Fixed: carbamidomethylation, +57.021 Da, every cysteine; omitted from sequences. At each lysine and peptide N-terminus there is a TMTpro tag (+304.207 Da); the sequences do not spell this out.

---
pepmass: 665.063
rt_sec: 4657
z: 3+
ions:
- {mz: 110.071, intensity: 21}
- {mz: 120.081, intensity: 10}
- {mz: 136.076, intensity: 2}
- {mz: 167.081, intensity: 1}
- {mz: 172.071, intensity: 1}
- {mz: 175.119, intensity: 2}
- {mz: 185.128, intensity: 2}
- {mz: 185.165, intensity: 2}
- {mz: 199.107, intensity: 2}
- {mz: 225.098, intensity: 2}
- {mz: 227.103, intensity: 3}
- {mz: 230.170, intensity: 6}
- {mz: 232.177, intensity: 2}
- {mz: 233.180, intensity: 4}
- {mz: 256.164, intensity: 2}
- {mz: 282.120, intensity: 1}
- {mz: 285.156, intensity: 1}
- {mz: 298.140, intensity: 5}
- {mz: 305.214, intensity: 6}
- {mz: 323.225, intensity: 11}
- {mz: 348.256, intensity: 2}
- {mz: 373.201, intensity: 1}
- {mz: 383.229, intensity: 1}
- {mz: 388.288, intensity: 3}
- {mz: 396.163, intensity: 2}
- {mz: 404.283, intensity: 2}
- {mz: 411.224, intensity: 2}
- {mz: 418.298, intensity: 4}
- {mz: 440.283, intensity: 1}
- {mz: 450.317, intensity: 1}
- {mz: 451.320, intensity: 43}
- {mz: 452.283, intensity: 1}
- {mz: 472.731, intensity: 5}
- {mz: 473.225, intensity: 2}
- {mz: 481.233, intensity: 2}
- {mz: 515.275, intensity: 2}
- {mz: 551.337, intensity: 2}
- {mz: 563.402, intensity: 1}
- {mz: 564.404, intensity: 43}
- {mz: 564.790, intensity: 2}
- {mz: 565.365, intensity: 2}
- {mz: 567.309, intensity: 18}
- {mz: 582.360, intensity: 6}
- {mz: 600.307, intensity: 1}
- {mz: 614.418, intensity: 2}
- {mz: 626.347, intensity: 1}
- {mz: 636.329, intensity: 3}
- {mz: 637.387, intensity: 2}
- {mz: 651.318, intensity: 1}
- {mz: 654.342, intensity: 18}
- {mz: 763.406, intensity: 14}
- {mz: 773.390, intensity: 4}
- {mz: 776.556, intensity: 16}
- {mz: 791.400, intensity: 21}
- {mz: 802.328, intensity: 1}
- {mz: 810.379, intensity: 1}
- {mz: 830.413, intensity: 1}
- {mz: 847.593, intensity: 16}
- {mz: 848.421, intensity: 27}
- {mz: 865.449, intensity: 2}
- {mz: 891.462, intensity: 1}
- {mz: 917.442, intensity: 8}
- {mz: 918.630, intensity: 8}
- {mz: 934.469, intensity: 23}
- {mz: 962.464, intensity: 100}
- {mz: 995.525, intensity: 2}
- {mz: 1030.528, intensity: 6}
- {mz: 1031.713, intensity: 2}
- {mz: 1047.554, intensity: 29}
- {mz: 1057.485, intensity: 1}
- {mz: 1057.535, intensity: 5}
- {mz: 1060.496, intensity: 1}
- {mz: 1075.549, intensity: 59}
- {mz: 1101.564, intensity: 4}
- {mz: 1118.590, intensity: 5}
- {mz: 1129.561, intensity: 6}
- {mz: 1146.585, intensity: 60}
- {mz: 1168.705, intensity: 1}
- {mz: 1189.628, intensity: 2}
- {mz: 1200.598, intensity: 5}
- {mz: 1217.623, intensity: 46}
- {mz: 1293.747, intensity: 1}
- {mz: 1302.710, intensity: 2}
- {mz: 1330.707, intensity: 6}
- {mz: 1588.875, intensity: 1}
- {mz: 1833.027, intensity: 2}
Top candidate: FDSHGNLAALVLK (confidence 0.99)
Molecular formula: C79[13C]14H151N19[15N]4O24; Calculated mass: 1992.1653 Da; Observed mass: 1992.167 Da; Order not shown by the fragments: none
Peaks accounted for:
mz,ion
451.320,y1
564.404,y2
776.556,y4
847.593,y5
918.630,y6
1031.713,y7
452.283,b1
567.309,b2
654.342,b3
791.400,b4
848.421,b5
962.464,b6
1075.549,b7
1146.585,b8
1217.623,b9
1330.707,b10
636.329,b3-H2O
773.390,b4-H2O
830.413,b5-H2O
472.731,b6-H2O++
473.225,b6-NH3++
1057.535,b7-H2O
1129.561,b8-NH3
564.790,b8-H2O++
1200.598,b9-NH3
600.307,b9-H2O++
626.347,a3
763.406,a4
934.469,a6
1047.554,a7
1118.590,a8
1189.628,a9
1302.710,a10
172.071,internal-GN
185.128,internal-LA
225.098,internal-SH
256.164,internal-LAA
282.120,internal-SHG
285.156,internal-GNL
396.163,internal-SHGN
110.071,imm(H)
120.081,imm(F)
305.214,intact tag

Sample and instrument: The sample material stems from Rattus norvegicus. The sample: material: hippocampus; time: aged (70 weeks old at start); tmt mix: ethanol gavage and water gavage rats; fraction: 16. Proteins were proteolysed with trypsin. Data were collected on Q Exactive HF.